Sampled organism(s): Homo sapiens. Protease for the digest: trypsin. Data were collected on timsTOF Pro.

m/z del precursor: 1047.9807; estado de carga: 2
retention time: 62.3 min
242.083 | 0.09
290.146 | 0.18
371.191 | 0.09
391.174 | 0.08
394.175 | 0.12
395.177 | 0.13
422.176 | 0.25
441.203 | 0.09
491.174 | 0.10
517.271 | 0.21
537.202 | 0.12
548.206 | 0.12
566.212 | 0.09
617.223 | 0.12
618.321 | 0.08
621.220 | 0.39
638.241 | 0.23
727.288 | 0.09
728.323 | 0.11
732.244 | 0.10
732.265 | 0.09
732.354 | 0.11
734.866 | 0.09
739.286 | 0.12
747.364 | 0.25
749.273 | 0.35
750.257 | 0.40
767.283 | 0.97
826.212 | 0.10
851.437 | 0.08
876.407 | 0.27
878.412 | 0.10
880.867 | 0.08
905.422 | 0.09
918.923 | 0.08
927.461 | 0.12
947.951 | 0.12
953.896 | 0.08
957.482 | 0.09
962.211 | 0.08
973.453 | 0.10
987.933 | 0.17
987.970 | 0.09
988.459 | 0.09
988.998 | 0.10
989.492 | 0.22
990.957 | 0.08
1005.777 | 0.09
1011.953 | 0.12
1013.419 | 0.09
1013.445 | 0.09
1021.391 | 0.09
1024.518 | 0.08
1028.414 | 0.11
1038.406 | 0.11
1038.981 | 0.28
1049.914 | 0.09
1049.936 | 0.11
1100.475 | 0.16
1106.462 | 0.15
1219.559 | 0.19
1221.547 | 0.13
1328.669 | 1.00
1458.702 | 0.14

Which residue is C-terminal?
The residue is arginine (R).

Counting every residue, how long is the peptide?
A total of 18 residues.

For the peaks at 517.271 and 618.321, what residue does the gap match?
A gap of 101.050 fits threonine (T), residue mass 101.048.

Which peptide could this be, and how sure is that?
NSGYDTEPEIIEETNIDR (0.99)

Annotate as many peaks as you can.
290.146 is y2 | 517.271 is y4 | 618.321 is y5 | 621.220 is b6-NH3 | 638.241 is b6 | 739.286 is a7 | 747.364 is y6 | 749.273 is b7-H2O | 750.257 is b7-NH3 | 767.283 is b7 | 876.407 is y7 | 918.923 is y15 2+ | 989.492 is y8 | 990.957 is y17 2+ | 1038.981 is prec-H2O 2+ | 1106.462 is b10 | 1219.559 is b11 | 1328.669 is y11